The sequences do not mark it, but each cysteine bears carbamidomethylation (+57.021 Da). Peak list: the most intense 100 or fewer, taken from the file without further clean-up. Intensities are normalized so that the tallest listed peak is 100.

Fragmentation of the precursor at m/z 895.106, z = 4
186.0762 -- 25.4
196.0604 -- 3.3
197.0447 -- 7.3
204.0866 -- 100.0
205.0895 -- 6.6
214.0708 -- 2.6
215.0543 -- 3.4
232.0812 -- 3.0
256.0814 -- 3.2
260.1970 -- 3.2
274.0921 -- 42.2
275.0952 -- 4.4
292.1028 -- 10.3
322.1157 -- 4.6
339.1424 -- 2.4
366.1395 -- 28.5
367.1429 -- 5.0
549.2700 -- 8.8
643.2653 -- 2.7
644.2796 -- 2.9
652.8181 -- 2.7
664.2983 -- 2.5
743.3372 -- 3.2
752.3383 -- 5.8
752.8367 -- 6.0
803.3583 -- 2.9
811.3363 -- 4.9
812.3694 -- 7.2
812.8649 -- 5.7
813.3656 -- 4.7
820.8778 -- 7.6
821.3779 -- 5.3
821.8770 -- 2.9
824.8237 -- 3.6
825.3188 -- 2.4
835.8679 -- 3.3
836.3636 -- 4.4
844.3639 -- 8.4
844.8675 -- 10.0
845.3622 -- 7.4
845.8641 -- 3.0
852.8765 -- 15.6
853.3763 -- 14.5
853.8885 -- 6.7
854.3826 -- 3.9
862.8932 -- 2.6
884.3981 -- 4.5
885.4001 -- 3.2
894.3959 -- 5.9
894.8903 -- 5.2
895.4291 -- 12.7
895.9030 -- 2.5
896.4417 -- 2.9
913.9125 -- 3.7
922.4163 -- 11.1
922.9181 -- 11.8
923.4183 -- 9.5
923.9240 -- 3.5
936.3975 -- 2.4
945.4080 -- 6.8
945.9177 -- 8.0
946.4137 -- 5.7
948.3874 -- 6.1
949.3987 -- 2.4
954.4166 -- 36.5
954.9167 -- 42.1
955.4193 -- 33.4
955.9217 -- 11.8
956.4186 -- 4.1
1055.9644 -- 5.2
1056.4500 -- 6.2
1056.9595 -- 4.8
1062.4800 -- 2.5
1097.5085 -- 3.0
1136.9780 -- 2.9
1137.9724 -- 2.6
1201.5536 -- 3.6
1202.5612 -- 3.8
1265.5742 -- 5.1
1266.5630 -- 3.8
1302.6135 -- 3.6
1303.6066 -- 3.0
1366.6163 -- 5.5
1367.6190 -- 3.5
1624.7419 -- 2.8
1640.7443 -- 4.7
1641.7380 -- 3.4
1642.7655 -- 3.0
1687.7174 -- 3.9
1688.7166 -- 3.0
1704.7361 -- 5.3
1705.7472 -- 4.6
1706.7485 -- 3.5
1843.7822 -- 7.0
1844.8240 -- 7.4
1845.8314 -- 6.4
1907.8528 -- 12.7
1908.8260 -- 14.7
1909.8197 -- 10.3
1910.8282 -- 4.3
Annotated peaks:
mz,ion
260.1970,y2+ +IK
549.2700,y4+ +CE
664.2983,y5+ +D
811.3363,y6+ +M[+15.9949]
948.3874,y7+ +H
1265.5742,y10+ +GFL
1366.6163,y11+ +T
752.3383,y12++ +H
339.1424,b3+ +SNH
644.2796,b6+ +TGF
884.3981,y7-CH4SO+
1302.6135,y11-CH4SO+
743.3372,y12-H2O++
322.1157,b3-NH3+
186.0762,ox HexNAc-H2O
204.0866,ox HexNAc
274.0921,ox NeuAc-H2O
292.1028,ox NeuAc
366.1395,ox HexHexNAc
852.8765,Y0++
954.4166,Y1++
1055.9644,Y2++
1136.9780,Y3++
1704.7361,Y0+
1907.8528,Y1+
205.0895,ox HexNAc isotope
275.0952,ox NeuAc-H2O isotope
367.1429,ox HexHexNAc isotope
752.8367,y12++ isotope
853.3763,Y0++ isotope
885.4001,y7-CH4SO+ isotope
949.3987,y7+ isotope
954.9167,Y1++ isotope
955.4193,Y1++ 2nd isotope
955.9217,Y1++ 3rd isotope
1303.6066,y11-CH4SO+ isotope
1367.6190,y11+ isotope
1705.7472,Y0+ isotope
1706.7485,Y0+ 2nd isotope
ID: SN[+1872.6505]HTGFLHM[+15.9949]DCEIK
Certainty: 0.90
Formula: C142H225N25O77S2 | Theoretical neutral mass: 3576.3901 Da | Matched intensity: 61% | Backbone bonds with an ion: 9 of 13 | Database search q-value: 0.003 | Source protein: Inactive rhomboid protein 2 (RHBDF2, Q6PJF5) | Location: 583-596 | Protein's organism: Homo sapiens

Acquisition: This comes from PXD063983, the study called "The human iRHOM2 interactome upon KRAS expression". The specimen is from Homo sapiens. The sample: material: cells (anti-HA immunoprecipitate); genotype: HA-iRhom2 wild type; treatment: GFP control; medium: DMEM high glucose with 10% FBS; extract: anti-HA pull-down, on-bead tryptic digest. Digestion protease: trypsin. Instrument: Q Exactive (fragmentation by HCD).